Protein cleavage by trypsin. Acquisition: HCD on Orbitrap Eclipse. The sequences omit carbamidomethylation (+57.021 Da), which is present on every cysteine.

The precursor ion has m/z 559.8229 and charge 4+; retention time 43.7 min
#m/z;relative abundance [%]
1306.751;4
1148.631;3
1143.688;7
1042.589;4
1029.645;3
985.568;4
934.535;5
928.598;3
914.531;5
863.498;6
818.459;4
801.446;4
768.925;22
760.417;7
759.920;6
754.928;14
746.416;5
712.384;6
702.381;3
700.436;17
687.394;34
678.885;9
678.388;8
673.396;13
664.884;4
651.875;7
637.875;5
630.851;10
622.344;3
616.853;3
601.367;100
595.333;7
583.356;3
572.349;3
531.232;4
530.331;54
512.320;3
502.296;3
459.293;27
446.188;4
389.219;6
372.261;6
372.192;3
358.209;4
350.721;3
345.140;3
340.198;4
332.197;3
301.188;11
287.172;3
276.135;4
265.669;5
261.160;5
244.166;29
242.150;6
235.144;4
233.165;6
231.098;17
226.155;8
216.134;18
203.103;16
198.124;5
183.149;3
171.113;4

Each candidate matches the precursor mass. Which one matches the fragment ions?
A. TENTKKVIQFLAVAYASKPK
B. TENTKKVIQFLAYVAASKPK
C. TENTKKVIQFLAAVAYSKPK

Answer: B

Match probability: 0.99
Assignments:
int. VA	171.113
int. SK-H2O	198.124
a2	203.103
int. SK	216.134
y2-H2O	226.155
b2	231.098
int. FL-CO	233.165
int. IQ	242.150
y2	244.166
int. FL	261.160
y5(2+)	265.669
int. QF	276.135
int. ASK	287.172
y6(2+)	301.188
int. FLA	332.197
b3	345.140
y7(2+)	350.721
int. AASK	358.209
y3	372.261
int. IQF	389.219
b4	446.188
y4	459.293
y5-H2O	512.320
y5	530.331
y6-H2O	583.356
b10(2+)	595.333
y6	601.367
b17(3+)	622.344
b11(2+)	651.875
b12-H2O(2+)	678.388
b12-NH3(2+)	678.885
b12(2+)	687.394
y7	700.436
b6	702.381
b13-H2O(2+)	759.920
b13-NH3(2+)	760.417
b13(2+)	768.925
b7	801.446
b14(2+)	818.459
y8	863.498
b8	914.531
y9	934.535
b9	1042.589